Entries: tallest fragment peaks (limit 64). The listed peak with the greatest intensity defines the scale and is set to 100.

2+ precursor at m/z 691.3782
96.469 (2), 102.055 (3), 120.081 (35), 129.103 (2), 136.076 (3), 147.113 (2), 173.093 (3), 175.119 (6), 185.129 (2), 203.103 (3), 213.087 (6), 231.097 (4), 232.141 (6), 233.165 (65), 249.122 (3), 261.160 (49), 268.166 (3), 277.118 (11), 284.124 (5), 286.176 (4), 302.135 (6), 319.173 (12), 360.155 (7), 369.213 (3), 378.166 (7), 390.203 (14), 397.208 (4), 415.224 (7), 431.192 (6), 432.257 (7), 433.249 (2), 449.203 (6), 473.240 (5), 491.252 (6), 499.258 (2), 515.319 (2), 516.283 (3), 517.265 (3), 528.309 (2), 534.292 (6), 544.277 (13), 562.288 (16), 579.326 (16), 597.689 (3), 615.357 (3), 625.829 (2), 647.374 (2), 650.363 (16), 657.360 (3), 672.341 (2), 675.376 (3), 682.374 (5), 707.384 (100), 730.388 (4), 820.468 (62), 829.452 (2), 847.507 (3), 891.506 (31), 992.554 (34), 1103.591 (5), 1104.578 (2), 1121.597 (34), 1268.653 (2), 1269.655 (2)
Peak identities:
- 175.119: y1
- 232.141: y2
- 319.173: y3
- 432.257: y4
- 579.326: y5
- 650.363: y6
- 707.384: y7
- 820.468: y8
- 891.506: y9
- 992.554: y10
- 1121.597: y11
- 261.160: b2
- 390.203: b3
- 491.252: b4
- 562.288: b5
- 675.376: b6
- 1103.591: y11-18
- 1104.578: y11-17
- 625.829: y12-18(2+)
- 473.240: b4-18
- 544.277: b5-18
- 657.360: b6-18
- 233.165: a2
- 534.292: a5
- 647.374: a6
- 682.374: precursor-18(2+)
- 173.093: internal TA
- 185.129: internal AI
- 203.103: internal ET-28
- 213.087: internal ET-18
- 231.097: internal ET
- 249.122: internal FE-28
- 268.166: internal TAI-18
- 277.118: internal FE
- 284.124: internal ETA-18
- 286.176: internal TAI
- 302.135: internal ETA
- 360.155: internal FET-18
- 378.166: internal FET
- 449.203: internal FETA
- 102.055: E immonium
- 120.081: F immonium
Peptide call: LFETAIGAFLSGR
How sure: 99%
PTMs: none | Calculated monoisotopic mass: 1380.7402 Da | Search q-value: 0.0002 | Protein: Hpo-15 (WBGene00118393, A0A2A6CAS7) | Residues: 485-497 | Organism: Pristionchus pacificus | Measured neutral mass: 1380.742 Da | Residues the ladder does not order: L1-F2

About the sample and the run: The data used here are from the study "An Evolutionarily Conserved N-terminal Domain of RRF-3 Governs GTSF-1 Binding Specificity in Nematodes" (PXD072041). The study's record names Caenorhabditis briggsae and Pristionchus pacificus. Recorded for this sample: material: whole animals (gravid adults); genotype: wild type; treatment: IgG control (rabbit IgG); time: adult; extract: immunoprecipitation. The peptides come from proteins digested with trypsin. The instrument was Q Exactive Plus, and the fragmentation method was HCD.